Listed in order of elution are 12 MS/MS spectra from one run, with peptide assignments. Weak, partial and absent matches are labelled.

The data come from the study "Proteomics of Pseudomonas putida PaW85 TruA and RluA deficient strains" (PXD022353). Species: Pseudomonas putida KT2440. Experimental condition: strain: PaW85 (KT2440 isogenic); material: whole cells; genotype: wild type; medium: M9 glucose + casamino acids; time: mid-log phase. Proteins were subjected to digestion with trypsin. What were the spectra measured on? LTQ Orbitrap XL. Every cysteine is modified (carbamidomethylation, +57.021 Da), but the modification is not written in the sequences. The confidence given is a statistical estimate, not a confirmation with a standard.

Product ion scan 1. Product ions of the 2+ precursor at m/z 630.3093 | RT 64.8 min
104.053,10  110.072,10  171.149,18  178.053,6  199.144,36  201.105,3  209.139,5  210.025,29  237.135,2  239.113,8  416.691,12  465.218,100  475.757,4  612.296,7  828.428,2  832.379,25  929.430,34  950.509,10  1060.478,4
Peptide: VVMPPASDESAR at M+1
Conf.: tentative
Other candidates: VVMPPSSDEAAR at M+1 (speculative)
More than one peptide fits the precursor and some of the fragments.
Peak annotations for the leading candidate: 104.053 imm M, 171.149 a2, 199.144 b2, 416.691 y8++, 465.218 y9++, 832.379 y8, 929.430 y9, 1060.478 y10

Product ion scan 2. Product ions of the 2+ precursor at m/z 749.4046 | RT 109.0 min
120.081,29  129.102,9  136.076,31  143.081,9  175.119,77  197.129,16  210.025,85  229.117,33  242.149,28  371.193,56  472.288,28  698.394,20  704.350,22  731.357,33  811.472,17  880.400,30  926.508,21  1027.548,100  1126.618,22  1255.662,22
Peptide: AAVEVTDLHTAITR at M+1
Conf.: firm
Other candidates: -
Calculated monoisotopic mass: 1495.7995 Da | Share of listed intensity explained: 59% | Backbone bonds with an ion: 8 of 13
Peak annotations: 143.081 b2, 175.119 y1, 229.117 int VE, 242.149 b3, 371.193 b4, 698.394 y6, 811.472 y7, 926.508 y8, 1027.548 y9, 1126.618 y10, 1255.662 y11

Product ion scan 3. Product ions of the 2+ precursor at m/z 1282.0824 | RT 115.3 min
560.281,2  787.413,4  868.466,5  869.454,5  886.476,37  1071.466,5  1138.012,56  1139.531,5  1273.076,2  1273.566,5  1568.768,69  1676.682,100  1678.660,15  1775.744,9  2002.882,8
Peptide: CKATVNLVPGDEIAADDEGESESR at M+1
Conf.: tentative
Other candidates: -
Peak annotations: 560.281 b5, 787.413 b7, 868.466 b8-H2O, 869.454 b8-NH3, 886.476 b8, 1273.076 p-NH3++, 1676.682 y16, 1775.744 y17, 2002.882 y19

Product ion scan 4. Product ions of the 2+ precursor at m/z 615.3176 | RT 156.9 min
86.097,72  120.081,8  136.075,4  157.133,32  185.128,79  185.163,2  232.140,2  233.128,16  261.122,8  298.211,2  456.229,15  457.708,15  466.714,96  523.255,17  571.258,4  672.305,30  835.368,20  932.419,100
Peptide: ALLPYTDSHGR
Conf.: firm
Other candidates: -
Calculated monoisotopic mass: 1228.6200 Da | Precursor mass error: +0.5 ppm | Share of listed intensity explained: 98% | Backbone bonds with an ion: 7 of 10
Peak annotations: 86.097 imm L/I, 136.075 imm Y, 157.133 a2, 185.128 b2, 232.140 y2, 233.128 int PY-CO, 261.122 int PY, 298.211 b3, 456.229 y4, 457.708 y8-H2O++, 466.714 y8++, 523.255 y9++, 571.258 y5, 672.305 y6, 835.368 y7, 932.419 y8

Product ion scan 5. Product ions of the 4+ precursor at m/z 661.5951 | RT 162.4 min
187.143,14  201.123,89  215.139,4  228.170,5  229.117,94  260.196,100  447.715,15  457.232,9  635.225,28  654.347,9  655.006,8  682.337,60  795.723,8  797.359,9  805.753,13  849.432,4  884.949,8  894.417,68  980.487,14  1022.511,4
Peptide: VELDVKFDFDKSVVKPN(+0.98)SYGDIK
Conf.: good
Other candidates: -
Calculated monoisotopic mass: 2642.3479 Da | Precursor mass error: +1.3 ppm | Share of listed intensity explained: 93% | Backbone bonds with an ion: 10 of 22
Peak annotations: 201.123 a2, 228.170 int VK, 229.117 b2, 260.196 y2, 447.715 y8++, 457.232 b4, 635.225 int PN(+0.98)SYGD, 654.347 y12++, 682.337 y6, 797.359 y7, 805.753 y21+++, 849.432 y15++, 894.417 y8, 980.487 y17++, 1022.511 y9

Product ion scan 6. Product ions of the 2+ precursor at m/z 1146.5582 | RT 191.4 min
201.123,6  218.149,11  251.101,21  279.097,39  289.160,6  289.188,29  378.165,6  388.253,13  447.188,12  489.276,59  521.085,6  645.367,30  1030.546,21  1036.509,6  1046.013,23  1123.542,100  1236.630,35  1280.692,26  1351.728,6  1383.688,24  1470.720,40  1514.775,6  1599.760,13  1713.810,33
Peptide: DYVSLNESFISNNYGVSINR at M+1
Conf.: firm
Other candidates: -
Calculated monoisotopic mass: 2290.0866 Da | Share of listed intensity explained: 75% | Backbone bonds with an ion: 12 of 19
Peak annotations: 201.123 int SL, 251.101 a2, 279.097 b2, 289.160 y2, 378.165 b3, 447.188 b4-H2O, 489.276 y4, 645.367 y6, 1036.509 y9, 1123.542 y10, 1236.630 y11, 1383.688 y12, 1470.720 y13, 1599.760 y14, 1713.810 y15

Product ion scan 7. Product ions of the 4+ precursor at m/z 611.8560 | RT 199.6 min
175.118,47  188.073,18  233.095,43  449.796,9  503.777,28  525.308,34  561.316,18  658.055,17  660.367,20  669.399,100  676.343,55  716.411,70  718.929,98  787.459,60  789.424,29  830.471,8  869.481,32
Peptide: GGLDKWLVHVNPIDREILVLR at M+2
Conf.: good
Other candidates: -
Calculated monoisotopic mass: 2441.3907 Da | Share of listed intensity explained: 62% | Backbone bonds with an ion: 6 of 20
Peak annotations: 175.118 y1, 449.796 y7++, 503.777 b9++, 525.308 y13+++, 658.055 y16+++, 669.399 y11++, 718.929 y12++, 787.459 y13++, 869.481 b8

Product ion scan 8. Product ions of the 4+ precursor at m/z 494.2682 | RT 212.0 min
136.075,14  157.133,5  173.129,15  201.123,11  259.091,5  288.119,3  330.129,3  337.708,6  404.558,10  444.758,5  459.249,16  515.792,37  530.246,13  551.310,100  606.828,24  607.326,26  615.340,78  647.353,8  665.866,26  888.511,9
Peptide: LSAEELTQALNEVRPFR at M+1
Conf.: firm
Other candidates: -
Calculated monoisotopic mass: 1972.0378 Da | Share of listed intensity explained: 88% | Backbone bonds with an ion: 8 of 16
Peak annotations: 173.129 a2, 201.123 b2, 259.091 int EE, 288.119 int SAE, 330.129 int AEE, 337.708 y5++, 459.249 y7++, 515.792 y8++, 530.246 b5, 551.310 y9++, 606.828 y10-NH3++, 607.326 y10-NH3++ isotope, 615.340 y10++, 665.866 y11++

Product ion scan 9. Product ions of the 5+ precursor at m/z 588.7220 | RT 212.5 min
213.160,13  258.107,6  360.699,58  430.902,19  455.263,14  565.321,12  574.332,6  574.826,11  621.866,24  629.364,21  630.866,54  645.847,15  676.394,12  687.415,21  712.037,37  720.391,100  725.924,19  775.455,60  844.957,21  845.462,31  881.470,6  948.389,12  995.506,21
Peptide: LAESHKPLVATLLAEDAALSSTPEAYLK at M+1
Conf.: tentative
Other candidates: -
Peak annotations: 213.160 int LV, 258.107 int DAA, 360.699 y6++, 565.321 b11-H2O++, 574.332 b11++, 621.866 b12-H2O++, 630.866 b12++, 687.415 b13++, 720.391 y6, 844.957 b16++, 845.462 b16++ isotope, 995.506 y9

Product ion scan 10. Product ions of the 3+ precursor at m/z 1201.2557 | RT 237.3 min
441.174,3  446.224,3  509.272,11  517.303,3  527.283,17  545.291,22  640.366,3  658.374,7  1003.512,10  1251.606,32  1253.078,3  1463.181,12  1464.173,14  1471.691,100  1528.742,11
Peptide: VASSSLIPNNDPTLLFTNAGMNQFKDCFLGAEK at M+2
Conf.: tentative
Other candidates: -
Peak annotations: 441.174 int PNND, 527.283 b6-H2O, 545.291 b6, 640.366 b7-H2O, 658.374 b7, 1251.606 y22++, 1463.181 y26-NH3++, 1471.691 y26++

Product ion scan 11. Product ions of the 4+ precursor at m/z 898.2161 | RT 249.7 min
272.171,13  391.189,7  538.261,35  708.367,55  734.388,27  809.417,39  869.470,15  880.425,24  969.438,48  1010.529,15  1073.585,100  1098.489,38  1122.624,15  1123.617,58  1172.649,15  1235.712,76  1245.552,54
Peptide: IAVSAIRNPAELPWKAEAIDVVFECTGLFTDR at M+1
Conf.: fair
Other candidates: IAVSAIRNPAELPWAAEKIDVVFECTGLFTDR at M+1 (speculative)
More than one peptide fits the precursor and some of the fragments.
Peak annotations for the leading candidate: 391.189 y3, 538.261 y4, 708.367 y6, 809.417 y7, 969.438 y8, 1073.585 b20++, 1098.489 y9, 1122.624 b11, 1172.649 b22++, 1235.712 b12, 1245.552 y10

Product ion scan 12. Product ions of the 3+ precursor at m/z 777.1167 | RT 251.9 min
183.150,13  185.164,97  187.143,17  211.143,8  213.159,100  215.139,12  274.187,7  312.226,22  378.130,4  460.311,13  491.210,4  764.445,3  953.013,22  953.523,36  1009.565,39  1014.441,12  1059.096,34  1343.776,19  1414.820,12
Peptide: VLVIDDFLAN(+0.98)GKASQALISIIK
Conf.: fair
Other candidates: VLVIDDFLANGKASQ(+0.98)ALISIIK (speculative)
Localization is not certain.
Peak annotations for the leading candidate: 185.164 a2, 187.143 y3++, 213.159 b2, 312.226 b3, 378.130 int DDF, 460.311 y4, 491.210 int IDDF, 764.445 y15++, 953.013 y18++, 953.523 y18++ isotope, 1009.565 y19++, 1059.096 y20++, 1343.776 y13, 1414.820 y14